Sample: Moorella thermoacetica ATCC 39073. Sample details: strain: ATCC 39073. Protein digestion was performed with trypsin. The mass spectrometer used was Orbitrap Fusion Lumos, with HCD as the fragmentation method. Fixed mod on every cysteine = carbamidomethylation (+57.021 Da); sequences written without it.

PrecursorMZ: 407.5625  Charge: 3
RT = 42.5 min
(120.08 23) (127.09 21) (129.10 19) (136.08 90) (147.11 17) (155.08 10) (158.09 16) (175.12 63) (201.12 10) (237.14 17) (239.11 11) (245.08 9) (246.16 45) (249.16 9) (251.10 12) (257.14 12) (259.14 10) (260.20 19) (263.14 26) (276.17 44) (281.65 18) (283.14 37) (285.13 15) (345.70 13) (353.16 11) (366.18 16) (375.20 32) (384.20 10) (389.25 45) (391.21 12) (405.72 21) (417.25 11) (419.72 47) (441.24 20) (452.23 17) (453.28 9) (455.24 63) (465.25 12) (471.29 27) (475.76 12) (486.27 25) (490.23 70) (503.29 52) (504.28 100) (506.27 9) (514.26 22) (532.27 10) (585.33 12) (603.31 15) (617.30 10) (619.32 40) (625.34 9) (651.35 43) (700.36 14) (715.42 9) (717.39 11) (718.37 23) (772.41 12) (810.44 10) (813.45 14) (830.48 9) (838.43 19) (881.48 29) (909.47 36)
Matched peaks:
m/z 127.09: a2
m/z 155.08: b2
m/z 158.09: y1-NH3
m/z 175.12: y1
m/z 259.14: y2-NH3
m/z 276.17: y2
m/z 366.18: internal HLD
m/z 389.25: y3
m/z 391.21: b4
m/z 465.25: internal VHLD
m/z 475.76: y8-NH3(2+)
m/z 486.27: y4-NH3
m/z 503.29: y4
m/z 585.33: y5-NH3
m/z 619.32: b6
m/z 700.36: y6-NH3
m/z 717.39: y6
m/z 813.45: y7-NH3
m/z 830.48: y7
ID: GPVHLDVNLTR
Reliability: 99%
Modifications: none; Formula: C53H89N17O16; Monoisotopic mass: 1219.6673 Da; Share of listed intensity explained: 29%; Bond coverage: 8 of 10; Observed mass: 1219.666 Da; Termini: one end was not made by the enzyme